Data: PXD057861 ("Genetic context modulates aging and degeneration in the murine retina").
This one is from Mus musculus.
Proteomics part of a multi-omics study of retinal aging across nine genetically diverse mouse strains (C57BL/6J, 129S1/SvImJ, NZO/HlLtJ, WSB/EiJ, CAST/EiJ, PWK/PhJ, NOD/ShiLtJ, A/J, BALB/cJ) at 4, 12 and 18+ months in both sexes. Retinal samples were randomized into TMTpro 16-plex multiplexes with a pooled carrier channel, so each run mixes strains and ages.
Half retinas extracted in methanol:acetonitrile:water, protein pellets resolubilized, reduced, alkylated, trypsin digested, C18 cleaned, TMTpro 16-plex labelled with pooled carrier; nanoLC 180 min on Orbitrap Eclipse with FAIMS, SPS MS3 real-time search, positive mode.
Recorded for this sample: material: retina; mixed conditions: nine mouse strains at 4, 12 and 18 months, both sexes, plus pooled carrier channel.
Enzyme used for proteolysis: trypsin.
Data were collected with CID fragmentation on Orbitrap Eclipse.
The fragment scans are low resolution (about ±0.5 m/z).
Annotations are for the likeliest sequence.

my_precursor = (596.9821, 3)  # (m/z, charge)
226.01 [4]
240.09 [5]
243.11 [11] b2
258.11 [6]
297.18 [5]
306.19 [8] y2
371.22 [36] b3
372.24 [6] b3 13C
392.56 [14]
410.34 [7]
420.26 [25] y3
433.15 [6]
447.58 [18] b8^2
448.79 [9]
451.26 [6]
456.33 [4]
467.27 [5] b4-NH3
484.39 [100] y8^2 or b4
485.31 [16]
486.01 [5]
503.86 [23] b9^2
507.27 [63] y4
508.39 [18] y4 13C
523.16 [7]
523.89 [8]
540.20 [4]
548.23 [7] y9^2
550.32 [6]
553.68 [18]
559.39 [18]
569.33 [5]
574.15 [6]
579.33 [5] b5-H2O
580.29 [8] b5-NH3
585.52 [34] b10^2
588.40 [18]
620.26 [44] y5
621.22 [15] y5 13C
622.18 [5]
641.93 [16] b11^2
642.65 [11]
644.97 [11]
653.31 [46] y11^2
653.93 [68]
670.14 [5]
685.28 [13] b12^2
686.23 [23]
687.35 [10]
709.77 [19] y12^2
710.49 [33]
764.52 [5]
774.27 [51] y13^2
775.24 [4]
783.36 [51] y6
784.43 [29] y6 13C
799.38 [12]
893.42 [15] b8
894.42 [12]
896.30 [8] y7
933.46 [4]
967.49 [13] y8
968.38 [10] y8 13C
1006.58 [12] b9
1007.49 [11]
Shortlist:
* [Acetyl]-AEQLLPQALYLSNMR (prob. 99%)
Modified residues: acetylation on the N-terminus
Precursor mass error: +0.3 ppm
Intensity explained: 64%
Cleavages seen: 11 of 14
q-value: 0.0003
Neutral mass: 1787.924 Da
Stretches of unproven order: A1-E2, L5-P6, M14-R15